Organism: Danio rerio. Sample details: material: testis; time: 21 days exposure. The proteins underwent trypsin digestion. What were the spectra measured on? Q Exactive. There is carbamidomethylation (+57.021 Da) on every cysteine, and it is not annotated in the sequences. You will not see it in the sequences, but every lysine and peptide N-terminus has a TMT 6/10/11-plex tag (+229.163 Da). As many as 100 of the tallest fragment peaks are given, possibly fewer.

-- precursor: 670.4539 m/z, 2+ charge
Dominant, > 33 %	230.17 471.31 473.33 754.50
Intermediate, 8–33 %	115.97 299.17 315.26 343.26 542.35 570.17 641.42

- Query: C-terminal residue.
  Lysine (K)

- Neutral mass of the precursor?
  M = (m/z − 1.00728) × 2 = 1338.893 Da.

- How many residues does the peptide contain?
  It contains 8 residues.

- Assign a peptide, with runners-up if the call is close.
  1) QLGILLPK | 98%

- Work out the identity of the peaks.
  - y2, 473.33
- b2, 471.31
- b4, 641.42
- b5, 754.50
- intact tag, 230.17

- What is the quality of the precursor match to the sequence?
  The deviation from the calculated m/z of 670.4575 is -5.4 ppm.

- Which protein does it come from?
  Uncharacterized protein si:dkey-79i2.4 (si:dkey-79i2.4, A0AC58I0M5), residues 327 to 334.

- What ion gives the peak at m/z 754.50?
  The peak at m/z 754.50 is b5: the first 5 residues (QLGIL), charge 1+.